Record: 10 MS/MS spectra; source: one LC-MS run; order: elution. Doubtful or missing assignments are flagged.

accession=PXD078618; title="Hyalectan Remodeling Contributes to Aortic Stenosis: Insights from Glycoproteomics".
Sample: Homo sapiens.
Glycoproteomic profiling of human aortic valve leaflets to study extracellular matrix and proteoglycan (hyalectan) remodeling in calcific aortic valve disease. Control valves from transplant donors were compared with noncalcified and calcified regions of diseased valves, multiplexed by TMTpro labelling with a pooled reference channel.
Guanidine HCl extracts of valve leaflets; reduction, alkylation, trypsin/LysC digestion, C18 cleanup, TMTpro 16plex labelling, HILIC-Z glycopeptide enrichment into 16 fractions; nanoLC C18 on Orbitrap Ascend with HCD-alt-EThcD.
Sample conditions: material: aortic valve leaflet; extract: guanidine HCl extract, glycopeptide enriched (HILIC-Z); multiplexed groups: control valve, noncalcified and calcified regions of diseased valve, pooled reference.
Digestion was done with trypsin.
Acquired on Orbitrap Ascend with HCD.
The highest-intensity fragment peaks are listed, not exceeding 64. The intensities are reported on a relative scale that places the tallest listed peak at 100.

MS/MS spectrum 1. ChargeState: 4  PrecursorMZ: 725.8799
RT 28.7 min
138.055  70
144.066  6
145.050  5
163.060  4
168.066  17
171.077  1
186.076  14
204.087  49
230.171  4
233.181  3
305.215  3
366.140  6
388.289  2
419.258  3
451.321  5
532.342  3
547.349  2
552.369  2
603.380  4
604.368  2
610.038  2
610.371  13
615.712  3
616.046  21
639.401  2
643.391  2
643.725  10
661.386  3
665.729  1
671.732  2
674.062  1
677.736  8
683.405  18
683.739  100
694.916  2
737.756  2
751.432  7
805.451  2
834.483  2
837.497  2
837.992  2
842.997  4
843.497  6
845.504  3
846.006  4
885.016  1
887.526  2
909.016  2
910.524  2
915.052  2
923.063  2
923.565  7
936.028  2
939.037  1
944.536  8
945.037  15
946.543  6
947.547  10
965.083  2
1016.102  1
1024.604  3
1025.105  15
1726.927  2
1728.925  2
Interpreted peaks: 138.06 (ox HexNAc fragment); 144.07 (ox HexNAc fragment); 168.07 (ox HexNAc-2H2O); 186.08 (ox HexNAc-H2O); 204.09 (ox HexNAc); 305.22 (cleaved tag); 366.14 (ox HexHexNAc); 419.26 (b(1)); 451.32 (y(1)); 532.34 (b(2)); 547.35 (b(4)(2+)); 552.37 (y(2)); 604.37 (b(5)(2+)); 616.05 (Y0(3+)); 639.40 (y(3)); 661.39 (b(3)); 683.74 (Y1(3+)); 751.43 (Y2(3+)); 805.45 (Y3(3+)); 923.57 (Y0(2+)); 1025.11 (Y1(2+))
Leading candidate: [+304.2071]-NLEK[+304.2071]N[+1054.3700]STK[+304.2071]
Estimated confidence: 90%
Calculated mass: 2899.4842 Da | Bonds covered: 7 of 7

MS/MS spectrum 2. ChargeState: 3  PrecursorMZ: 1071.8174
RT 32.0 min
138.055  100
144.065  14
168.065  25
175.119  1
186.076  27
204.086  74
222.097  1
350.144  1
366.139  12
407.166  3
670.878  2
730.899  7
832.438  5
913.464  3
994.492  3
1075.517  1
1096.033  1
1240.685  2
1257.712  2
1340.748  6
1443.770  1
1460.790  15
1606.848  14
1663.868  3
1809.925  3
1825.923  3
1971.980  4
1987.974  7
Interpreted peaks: -
Leading candidate: no peptide assigned

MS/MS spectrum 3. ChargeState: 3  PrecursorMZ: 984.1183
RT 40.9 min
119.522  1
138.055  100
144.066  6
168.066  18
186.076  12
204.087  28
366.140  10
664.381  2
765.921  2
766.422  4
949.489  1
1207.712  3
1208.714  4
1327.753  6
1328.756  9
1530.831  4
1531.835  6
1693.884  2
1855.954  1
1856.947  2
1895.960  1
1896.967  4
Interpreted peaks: -
Leading candidate: no peptide assigned

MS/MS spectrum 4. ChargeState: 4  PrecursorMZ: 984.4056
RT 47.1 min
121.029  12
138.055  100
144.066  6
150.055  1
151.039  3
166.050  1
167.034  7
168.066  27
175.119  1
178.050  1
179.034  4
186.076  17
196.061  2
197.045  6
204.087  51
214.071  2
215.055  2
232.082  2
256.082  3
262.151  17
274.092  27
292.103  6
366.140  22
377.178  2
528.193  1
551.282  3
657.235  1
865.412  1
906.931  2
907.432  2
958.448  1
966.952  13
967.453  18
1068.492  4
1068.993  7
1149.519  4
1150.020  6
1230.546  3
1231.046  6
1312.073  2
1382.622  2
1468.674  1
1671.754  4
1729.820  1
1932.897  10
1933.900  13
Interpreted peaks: -
Leading candidate: unidentified

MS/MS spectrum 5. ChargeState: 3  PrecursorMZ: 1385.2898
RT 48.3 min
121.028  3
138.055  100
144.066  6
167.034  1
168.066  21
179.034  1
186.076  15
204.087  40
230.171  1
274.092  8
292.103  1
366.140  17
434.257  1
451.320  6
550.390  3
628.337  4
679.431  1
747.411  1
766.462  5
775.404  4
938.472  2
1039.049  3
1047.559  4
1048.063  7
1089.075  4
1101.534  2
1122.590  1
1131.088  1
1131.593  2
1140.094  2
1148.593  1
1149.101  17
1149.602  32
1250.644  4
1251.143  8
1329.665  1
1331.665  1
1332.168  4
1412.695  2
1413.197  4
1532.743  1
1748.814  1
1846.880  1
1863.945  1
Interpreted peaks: 138.06 (ox HexNAc fragment); 144.07 (ox HexNAc fragment); 168.07 (ox HexNAc-2H2O); 186.08 (ox HexNAc-H2O); 204.09 (ox HexNAc); 274.09 (ox NeuAc-H2O); 292.10 (ox NeuAc); 366.14 (ox HexHexNAc); 434.26 (b(1)); 451.32 (y(1)); 550.39 (y(2)); 628.34 (b(3)); 679.43 (y(3)); 747.41 (a(4)); 766.46 (y(4)); 775.40 (b(4)); 938.47 (b(5)); 1047.56 (Y0(2+)); 1048.06 (Y0(2+) M+1); 1101.53 (b(6)); 1149.10 (Y1(2+)); 1149.60 (Y1(2+) M+1); 1250.64 (Y2(2+)); 1251.14 (Y2(2+) M+1); 1331.67 (Y3(2+)); 1412.70 (Y4(2+)); 1413.20 (Y4(2+) M+1)
Leading candidate: [+304.2071]-EGHFYYNISEVK[+304.2071] plus an N-glycan near 2060 Da; its composition is open
Estimated confidence: 90%

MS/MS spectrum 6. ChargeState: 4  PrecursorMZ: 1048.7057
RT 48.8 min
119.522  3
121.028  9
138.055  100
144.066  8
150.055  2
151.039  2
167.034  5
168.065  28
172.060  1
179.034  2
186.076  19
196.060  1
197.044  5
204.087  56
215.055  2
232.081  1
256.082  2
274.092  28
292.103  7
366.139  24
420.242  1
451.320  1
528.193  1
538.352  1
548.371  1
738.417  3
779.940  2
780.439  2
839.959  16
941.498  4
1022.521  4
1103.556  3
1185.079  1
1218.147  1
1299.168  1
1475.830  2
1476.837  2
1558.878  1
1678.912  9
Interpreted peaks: 138.06 (ox HexNAc fragment); 144.07 (ox HexNAc fragment); 168.07 (ox HexNAc-2H2O); 186.08 (ox HexNAc-H2O); 204.09 (ox HexNAc); 274.09 (ox NeuAc-H2O); 292.10 (ox NeuAc); 366.14 (ox HexHexNAc); 420.24 (b(1)); 451.32 (y(1)); 528.19 (ox Hex2HexNAc); 538.35 (y(2)); 738.42 (Y0(2+)); 839.96 (Y1(2+)); 941.50 (Y2(2+)); 1022.52 (Y3(2+)); 1103.56 (Y4(2+)); 1475.83 (Y0); 1476.84 (Y0 M+1); 1678.91 (Y1)
Leading candidate: [+304.2071]-DFVNASSK[+304.2071] plus an N-glycan near 2716 Da; its composition is open
Estimated confidence: 90%

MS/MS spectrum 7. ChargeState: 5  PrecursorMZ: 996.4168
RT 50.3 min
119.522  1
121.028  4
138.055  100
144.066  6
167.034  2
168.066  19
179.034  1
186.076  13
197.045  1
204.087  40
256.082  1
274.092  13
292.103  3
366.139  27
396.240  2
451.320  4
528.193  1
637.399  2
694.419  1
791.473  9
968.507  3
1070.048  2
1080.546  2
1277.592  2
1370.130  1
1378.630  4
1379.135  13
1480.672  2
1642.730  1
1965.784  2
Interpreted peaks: -
Leading candidate: no confident match

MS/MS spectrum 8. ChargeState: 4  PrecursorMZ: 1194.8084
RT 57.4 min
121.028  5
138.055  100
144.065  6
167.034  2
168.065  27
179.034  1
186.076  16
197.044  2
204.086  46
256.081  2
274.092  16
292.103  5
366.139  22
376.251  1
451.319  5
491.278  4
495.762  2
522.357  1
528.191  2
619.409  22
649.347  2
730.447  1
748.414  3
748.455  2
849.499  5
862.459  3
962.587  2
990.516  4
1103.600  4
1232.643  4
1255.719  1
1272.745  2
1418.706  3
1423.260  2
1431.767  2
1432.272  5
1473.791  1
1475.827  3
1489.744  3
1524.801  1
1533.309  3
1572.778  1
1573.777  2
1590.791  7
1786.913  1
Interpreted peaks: 138.06 (ox HexNAc fragment); 144.07 (ox HexNAc fragment); 168.07 (ox HexNAc-2H2O); 186.08 (ox HexNAc-H2O); 204.09 (ox HexNAc); 274.09 (ox NeuAc-H2O); 292.10 (ox NeuAc); 366.14 (ox HexHexNAc); 376.25 (b(1)); 451.32 (y(1)); 491.28 (b(2)); 522.36 (y(2)); 528.19 (ox Hex2HexNAc); 619.41 (y(3)); 649.35 (b(4)); 730.45 (y(4)-18); 748.41 (b(5)); 748.46 (y(4)); 849.50 (y(5)); 862.46 (b(6)); 962.59 (y(6)); 990.52 (b(7)); 1103.60 (b(8)); 1232.64 (b(9)); 1255.72 (y(9)-17); 1272.75 (y(9)); 1418.71 (b(11)); 1431.77 (Y0(2+)); 1432.27 (Y0(2+) M+1); 1489.74 (b(12)); 1533.31 (Y1(2+)); 1572.78 (b(13)-18); 1573.78 (b(13)-17); 1590.79 (b(13)); 1786.91 (b(15))
Leading candidate: [+304.2071]-ADGTVNQIEGEATPVN[+1913.6770]LTEPAK[+304.2071]
Estimated confidence: 90%
Calculated mass: 4775.2038 Da | Bonds covered: 18 of 21

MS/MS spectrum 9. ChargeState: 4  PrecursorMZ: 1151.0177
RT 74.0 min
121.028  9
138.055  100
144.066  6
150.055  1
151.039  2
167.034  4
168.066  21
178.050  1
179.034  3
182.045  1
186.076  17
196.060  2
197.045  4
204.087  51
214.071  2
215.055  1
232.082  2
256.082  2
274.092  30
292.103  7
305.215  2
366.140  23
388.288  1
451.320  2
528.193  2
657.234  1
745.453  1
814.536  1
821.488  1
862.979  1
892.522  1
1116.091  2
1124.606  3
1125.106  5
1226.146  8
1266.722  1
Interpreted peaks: 138.06 (ox HexNAc fragment); 144.07 (ox HexNAc fragment); 168.07 (ox HexNAc-2H2O); 186.08 (ox HexNAc-H2O); 204.09 (ox HexNAc); 305.22 (cleaved tag); 366.14 (ox HexHexNAc); 451.32 (y(1)); 528.19 (ox Hex2HexNAc); 745.45 (b(5)); 892.52 (b(6)); 1124.61 (Y0(2+)); 1125.11 (Y0(2+) M+1); 1226.15 (Y1(2+)); 1266.72 (b(9))
Leading candidate: [+304.2071]-AGLQAFFQVQEC[+57.0215]NK[+304.2071] with an N-glycan of about 2353 Da, composition not settled
Estimated confidence: 90%

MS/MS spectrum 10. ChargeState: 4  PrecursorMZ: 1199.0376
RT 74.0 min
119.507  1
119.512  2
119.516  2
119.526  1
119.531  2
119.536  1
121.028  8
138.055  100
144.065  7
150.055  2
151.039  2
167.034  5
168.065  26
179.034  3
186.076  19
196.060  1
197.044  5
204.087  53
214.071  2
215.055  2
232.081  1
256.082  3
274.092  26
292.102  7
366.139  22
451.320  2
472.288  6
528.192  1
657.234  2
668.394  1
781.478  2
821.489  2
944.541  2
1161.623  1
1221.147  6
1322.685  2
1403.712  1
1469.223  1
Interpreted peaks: 138.06 (ox HexNAc fragment); 144.07 (ox HexNAc fragment); 168.07 (ox HexNAc-2H2O); 186.08 (ox HexNAc-H2O); 204.09 (ox HexNAc); 274.09 (ox NeuAc-H2O); 292.10 (ox NeuAc); 366.14 (ox HexHexNAc); 472.29 (y(4)); 528.19 (ox Hex2HexNAc); 657.23 (ox HexHexNAcNeuAc); 668.39 (b(3)); 781.48 (b(4)); 944.54 (b(5)); 1221.15 (Y1(2+)); 1322.69 (Y2(2+)); 1403.71 (Y3(2+))
Leading candidate: [+304.2071]-TVYLYPNQTGLPDPLSR plus an N-glycan near 2555 Da; its composition is open
Estimated confidence: 90%